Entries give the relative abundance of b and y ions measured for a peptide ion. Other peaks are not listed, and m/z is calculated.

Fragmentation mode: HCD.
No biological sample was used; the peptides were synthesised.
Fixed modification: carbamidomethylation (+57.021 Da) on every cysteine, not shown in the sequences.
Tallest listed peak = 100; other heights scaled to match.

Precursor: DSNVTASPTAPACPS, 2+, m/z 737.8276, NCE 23
203.103 100 y2
317.109 11 b3
363.133 14 y3
416.178 21 b4
517.225 12 b5
531.223 73 y5
588.262 14 b6
602.260 12 y6
675.294 33 b7
800.361 71 y8
873.395 4 b9
887.393 36 y9
944.432 27 b10
958.430 8 y10
1059.478 11 y11
1272.552 22 b13

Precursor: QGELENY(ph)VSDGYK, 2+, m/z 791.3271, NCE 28
147.113 31 y1
186.087 17 b2
310.176 9 y2
315.130 40 b3
367.198 55 y3
428.214 7 b4
482.225 17 y4
557.257 3 b5
569.257 60 y5
577.724 4 y9^2
634.266 12 y10^2
668.325 42 y6
911.355 37 y7
1025.398 100 y8
1154.440 31 y9
1267.524 33 y10
1396.567 3 y11
1453.588 3 y12

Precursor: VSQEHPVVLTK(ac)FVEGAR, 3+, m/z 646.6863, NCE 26
175.119 8 y1
187.108 3 b2
246.156 2 y2
266.148 2 y5^2
303.178 23 y3
315.166 2 b3
339.682 7 y6^2
389.198 2 b7^2
424.735 21 y7^2
432.220 43 y4
438.732 6 b8^2
475.259 25 y8^2
495.274 5 b9^2
531.289 63 y5
531.801 10 y9^2
545.798 3 b10^2
581.268 12 b5
630.851 17 b11^2
678.357 100 y6
704.385 11 b12^2
753.919 7 b13^2
777.389 18 b7
812.446 2 y14^2
848.462 53 y7
876.457 47 b8
919.992 20 y16^2
949.510 34 y8
989.541 33 b9
1062.594 8 y9
1090.589 15 b10
1260.695 13 b11
1407.763 2 b12

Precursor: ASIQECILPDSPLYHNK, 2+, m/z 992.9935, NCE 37
147.113 6 y1
159.076 8 b2
261.156 53 y2
272.160 11 b3
398.215 100 y3
400.219 18 b4
529.262 21 b5
561.278 51 y4
689.292 6 b6
771.415 48 y6
793.388 3 y13^2
858.447 61 y7
973.474 7 y8
1070.526 87 y9
1183.611 23 y10
1296.695 5 y11
1456.725 6 y12
1585.768 3 y13

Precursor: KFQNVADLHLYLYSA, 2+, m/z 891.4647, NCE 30
177.087 6 y2
276.171 5 b2
340.150 9 y3
404.229 4 b3
453.234 2 y4
518.272 3 b4
527.277 100 b9^2
583.819 96 b10^2
616.298 3 y5
617.341 7 b5
665.351 93 b11^2
688.378 3 b6
721.893 51 b12^2
803.405 31 b7
846.941 6 b14^2
866.441 4 y7
916.489 21 b8
979.525 3 y8
1053.548 11 b9
1094.552 1 y9
1165.589 4 y10
1166.632 12 b10
1329.695 4 b11
1378.700 2 y12
1442.779 2 b12

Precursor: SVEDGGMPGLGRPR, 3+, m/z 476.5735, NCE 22
187.108 17 b2
316.150 2 b3
376.730 11 y7^2
442.250 2 y8^2
470.761 3 y9^2
499.272 19 y10^2
556.785 29 y11^2
621.306 100 y12^2

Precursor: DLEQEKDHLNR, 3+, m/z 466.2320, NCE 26
175.119 4 y1
229.118 21 b2
270.156 6 y4^2
289.162 5 y2
358.161 5 b3
391.717 7 y6^2
402.246 8 y3
456.238 11 y7^2
498.225 4 b8^2
520.268 17 y8^2
539.305 9 y4
584.789 100 y9^2
641.331 4 y10^2
654.332 8 y5
782.427 4 y6
858.384 3 b7
911.469 3 y7

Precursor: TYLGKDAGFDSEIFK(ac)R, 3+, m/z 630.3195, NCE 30
175.119 18 y1
246.650 4 y3^2
265.118 66 b2
303.192 5 y4^2
345.224 19 y2
378.202 4 b3
492.293 100 y3
605.377 79 y4
727.867 10 y12^2
734.420 32 y5
756.378 38 y13^2
806.404 5 b8
812.920 80 y14^2
821.452 42 y6
894.452 10 y15^2
936.479 25 y7
953.473 5 b9
1068.500 4 b10
1083.547 10 y8
1140.568 11 y9
1284.574 10 b12
1326.632 11 y11

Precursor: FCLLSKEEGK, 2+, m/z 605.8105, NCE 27
147.113 6 y1
204.134 28 y2
308.106 86 b2
333.177 11 y3
395.719 1 y7^2
421.190 43 b3
452.261 8 y8^2
462.219 8 y4
532.276 61 y9^2
534.274 8 b4
590.314 11 y5
621.307 2 b5
677.346 56 y6
749.401 2 b6
790.430 68 y7
878.444 7 b7
903.515 100 y8
1007.487 18 b8
1063.545 9 y9
1064.508 8 b9